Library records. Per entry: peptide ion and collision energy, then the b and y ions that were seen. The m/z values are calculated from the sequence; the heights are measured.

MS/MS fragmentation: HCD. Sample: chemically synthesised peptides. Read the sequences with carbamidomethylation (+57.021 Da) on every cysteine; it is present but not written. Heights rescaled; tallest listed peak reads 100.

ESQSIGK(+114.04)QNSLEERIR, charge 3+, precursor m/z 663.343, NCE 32
175.119	3	y1
217.082	1	b2
287.177	1	y4²⁺
345.140	1	b3
432.173	2	b4
444.304	1	y3
451.756	2	y7²⁺
508.778	4	y8²⁺
572.807	11	y9²⁺
693.876	14	y10²⁺
722.387	100	y11²⁺
778.929	27	y12²⁺
822.445	59	y13²⁺
886.474	11	y14²⁺
929.990	3	y15²⁺

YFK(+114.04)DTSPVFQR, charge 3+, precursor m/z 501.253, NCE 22
175.119	2	y1
225.627	1	y3²⁺
303.178	4	y2
311.139	5	b2
323.687	100	y5²⁺
367.203	6	y6²⁺
385.179	1	b5²⁺
428.695	8	b6²⁺
450.246	41	y3
477.222	7	b7²⁺
526.756	2	b8²⁺
549.314	16	y4
553.277	2	b3
596.309	20	y9²⁺
646.367	67	y5
668.304	2	b4
669.844	6	y10²⁺
733.399	4	y6
769.352	4	b5
856.384	29	b6
1052.505	2	b8

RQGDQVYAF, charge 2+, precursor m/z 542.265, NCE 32
166.086	57	y1
237.123	29	y2
293.141	6	b5²⁺
342.675	4	b6²⁺
400.187	2	y3
424.206	2	b7²⁺
457.215	18	b4
585.274	50	b5
684.342	100	b6
847.406	49	b7
918.443	21	b8

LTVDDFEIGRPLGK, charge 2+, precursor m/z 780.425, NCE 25
215.139	50	b2
414.271	50	y4
623.825	50	y11²⁺
627.394	100	y6
673.359	100	y12²⁺
723.883	75	y13²⁺
740.478	50	y7
869.520	50	y8
1016.589	50	y9
1131.616	50	y10
1146.579	50	b10
1246.643	50	y11
1345.711	25	y12

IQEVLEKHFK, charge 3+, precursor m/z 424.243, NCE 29
147.113	96	y1
242.150	38	b2
280.171	8	y4²⁺
294.181	54	y2
371.193	12	b3
401.235	54	y6²⁺
431.240	81	y3
450.769	42	y7²⁺
470.261	8	b4
515.290	77	y8²⁺
559.335	65	y4
562.809	12	b9²⁺
579.319	100	y9²⁺
688.378	77	y5
801.462	96	y6
900.530	50	y7
1029.573	8	y8